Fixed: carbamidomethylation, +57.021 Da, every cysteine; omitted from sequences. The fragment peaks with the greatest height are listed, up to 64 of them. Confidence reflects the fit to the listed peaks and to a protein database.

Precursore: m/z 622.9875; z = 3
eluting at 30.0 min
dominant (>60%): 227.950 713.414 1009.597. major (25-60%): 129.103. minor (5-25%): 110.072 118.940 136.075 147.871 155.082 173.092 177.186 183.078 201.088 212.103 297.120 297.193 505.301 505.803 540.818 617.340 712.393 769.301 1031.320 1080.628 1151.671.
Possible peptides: {"EAGGEGTNAAPAKPGVWVR": "strong"}
Formula: C81H127N25O26 | Matched intensity: 63% | Bond coverage: 6 of 18 | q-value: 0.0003 | Observed mass: 1865.941 Da
Explained peaks: internal PG (155.082), a2 (173.092), b2-H2O (183.078), b2 (201.088), b4-H2O (297.120), internal PAK (297.193), y9^2+ (505.301), y9^2+ 13C (505.803), y10^2+ (540.818), y14^2+ (712.393), y6 (713.414), y9 (1009.597), y10 (1080.628), y11 (1151.671)

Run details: Species in the dataset: Mus musculus and Heterocephalus glaber. Protein cleavage by trypsin. Which instrument and fragmentation? Orbitrap Exploris 480 and HCD.